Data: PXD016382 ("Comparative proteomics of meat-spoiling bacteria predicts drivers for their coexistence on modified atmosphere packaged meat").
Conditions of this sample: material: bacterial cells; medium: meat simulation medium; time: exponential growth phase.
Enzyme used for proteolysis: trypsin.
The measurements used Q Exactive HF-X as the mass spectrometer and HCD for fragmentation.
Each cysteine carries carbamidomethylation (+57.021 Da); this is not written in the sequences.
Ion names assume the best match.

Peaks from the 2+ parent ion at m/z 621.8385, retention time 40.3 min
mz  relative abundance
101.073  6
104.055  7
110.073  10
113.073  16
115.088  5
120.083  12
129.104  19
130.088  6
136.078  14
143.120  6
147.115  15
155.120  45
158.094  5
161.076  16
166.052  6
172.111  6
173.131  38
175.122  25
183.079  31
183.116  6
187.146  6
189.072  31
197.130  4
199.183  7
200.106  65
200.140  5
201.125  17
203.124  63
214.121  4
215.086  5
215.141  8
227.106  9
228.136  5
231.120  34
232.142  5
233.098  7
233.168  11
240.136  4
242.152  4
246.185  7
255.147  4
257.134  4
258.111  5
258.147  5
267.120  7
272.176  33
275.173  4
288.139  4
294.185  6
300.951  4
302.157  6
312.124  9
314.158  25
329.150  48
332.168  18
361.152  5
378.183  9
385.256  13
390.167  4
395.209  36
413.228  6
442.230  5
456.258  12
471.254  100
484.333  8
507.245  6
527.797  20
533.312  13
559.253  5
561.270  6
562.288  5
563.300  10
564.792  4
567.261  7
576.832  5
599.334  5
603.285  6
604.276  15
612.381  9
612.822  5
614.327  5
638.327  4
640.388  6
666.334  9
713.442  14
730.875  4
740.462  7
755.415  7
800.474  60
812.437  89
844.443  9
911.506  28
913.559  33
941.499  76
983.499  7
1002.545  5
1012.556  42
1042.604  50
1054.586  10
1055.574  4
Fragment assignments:
  147.12 y1+
  246.19 y2+
  640.39 y5+
  755.42 y6+
  812.44 y7+
  911.51 y8+
  456.26 y8++
  1012.56 y9+
  231.12 b2+
  332.17 b3+
  603.29 b6+
  129.10 y1-H2O+
  130.09 y1-NH3+
  563.30 y10-H2O++
  314.16 b3-H2O+
  413.23 b4-H2O+
  203.12 a2+
  240.14 internal-TVG-H2O
  258.15 internal-TVG
  395.21 internal-H(ox)QL
  101.07 immonium Q
  104.06 immonium M
  110.07 immonium H
Top hit: VMTVGDH(ox)QLVK
Conf.: 70%
Runners-up: none in contention
Measured neutral mass: 1241.662 Da